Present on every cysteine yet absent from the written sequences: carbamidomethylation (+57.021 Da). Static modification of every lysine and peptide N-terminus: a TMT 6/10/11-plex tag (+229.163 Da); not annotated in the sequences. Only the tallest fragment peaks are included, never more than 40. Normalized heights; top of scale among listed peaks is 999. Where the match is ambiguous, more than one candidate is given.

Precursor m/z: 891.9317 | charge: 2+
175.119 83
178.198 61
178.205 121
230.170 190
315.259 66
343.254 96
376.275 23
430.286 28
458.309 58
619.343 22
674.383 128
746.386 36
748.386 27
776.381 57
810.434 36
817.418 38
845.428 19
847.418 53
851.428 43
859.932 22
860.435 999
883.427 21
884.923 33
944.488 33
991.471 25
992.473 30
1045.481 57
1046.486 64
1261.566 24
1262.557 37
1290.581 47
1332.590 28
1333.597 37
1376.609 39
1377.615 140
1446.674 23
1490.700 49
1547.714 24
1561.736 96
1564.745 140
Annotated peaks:
* 175.119 = y_1
* 230.170 = whole tag
* 315.259 = a_1
* 343.254 = b_1
* 430.286 = b_2
* 458.309 = y_4
* 674.383 = y_6
* 748.386 = a_5
* 776.381 = b_5
* 847.418 = b_6
* 859.932 = parent-CH4SO(2+)
* 1045.481 = b_8-CH4SO
* 1046.486 = b_8-CH4SO iso1
* 1332.590 = b_11-CH4SO
* 1333.597 = b_11-CH4SO iso1
* 1376.609 = y_13-CH4SO
Sequence: LSGCEAM[Oxidation]DSEALVR
Probability: 0.99
Runners-up: none found
PTMs: oxidation on M7 | Chemical formula: C69[13C]4H124N19[15N]O27S2 | Precursor mass error: -0.1 ppm | Matched intensity: 33% | Backbone bonds with an ion: 7 of 13 | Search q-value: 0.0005

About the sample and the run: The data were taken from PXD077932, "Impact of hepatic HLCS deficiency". Species sampled: Mus musculus. The sample: run type: fraction series; material: liver; genotype: Hlcs floxed; time: 24 h fasted; tmt mix: eGFP-injected control and iCre-injected Hlcs liver knockout; fraction: 22. Digestion protease: trypsin. Note that the data were acquired on Orbitrap Fusion Lumos with HCD fragmentation.